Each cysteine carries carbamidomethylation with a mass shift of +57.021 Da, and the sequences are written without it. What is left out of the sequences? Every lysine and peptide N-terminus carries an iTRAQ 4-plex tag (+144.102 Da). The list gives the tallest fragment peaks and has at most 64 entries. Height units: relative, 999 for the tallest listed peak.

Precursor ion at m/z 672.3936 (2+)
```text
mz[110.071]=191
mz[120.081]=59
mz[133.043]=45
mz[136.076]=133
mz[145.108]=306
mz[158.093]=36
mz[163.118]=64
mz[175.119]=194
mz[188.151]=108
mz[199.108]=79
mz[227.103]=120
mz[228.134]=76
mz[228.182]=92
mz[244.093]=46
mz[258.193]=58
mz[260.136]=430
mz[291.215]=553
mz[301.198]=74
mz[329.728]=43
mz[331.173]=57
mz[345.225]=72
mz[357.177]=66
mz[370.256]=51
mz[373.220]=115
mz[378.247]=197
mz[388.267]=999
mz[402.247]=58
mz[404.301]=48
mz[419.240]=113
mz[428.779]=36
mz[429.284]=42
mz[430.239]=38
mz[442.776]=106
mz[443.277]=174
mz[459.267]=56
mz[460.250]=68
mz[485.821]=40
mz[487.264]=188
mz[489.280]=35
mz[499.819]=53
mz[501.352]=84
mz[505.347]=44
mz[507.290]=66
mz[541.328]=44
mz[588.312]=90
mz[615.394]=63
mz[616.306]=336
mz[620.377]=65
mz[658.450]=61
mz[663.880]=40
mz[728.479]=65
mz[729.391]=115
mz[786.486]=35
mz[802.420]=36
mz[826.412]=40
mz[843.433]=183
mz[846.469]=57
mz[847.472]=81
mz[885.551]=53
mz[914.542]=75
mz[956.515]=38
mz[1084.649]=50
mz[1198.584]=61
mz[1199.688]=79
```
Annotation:
291.215 → y1+ +K
388.267 → y2+ +P
501.352 → y3+ +L
615.394 → y4+ +N
728.479 → y5+ +L
1084.649 → y8+ +INE
260.136 → b1+ +D
373.220 → b2+ +I
487.264 → b3+ +N
616.306 → b4+ +E
729.391 → b5+ +L
843.433 → b6+ +N
956.515 → b7+ +L
370.256 → y2-H2O+
826.412 → b6-NH3+
345.225 → a2+
459.267 → a3+
588.312 → a4+
663.880 → precursor-NH3++
228.134 → internal-IN
244.093 → internal-NE
357.177 → internal-INE
145.108 → cleaved tag
Peptide candidates:
* DINELNLPK | 0.99
PTMs: only the fixed ones
Molecular formula: C54[13C]6H102N14[15N]2O18
Monoisotopic mass: 1342.7700 Da
Precursor mass error: +2.0 ppm
Bonds covered: 8 of 8
Protein match: NEDD8-conjugating enzyme Ubc12 (Ube2m, P61082)
Taxon: Mus musculus
Order not shown by the fragments: none

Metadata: The sample was sourced from Mus musculus. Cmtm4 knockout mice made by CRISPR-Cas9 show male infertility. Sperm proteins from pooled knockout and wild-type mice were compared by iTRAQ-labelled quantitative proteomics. Sample details: material: sperm; itraq mix: Cmtm4 knockout and wild type. Proteins were proteolysed with trypsin. MS used: Q Exactive.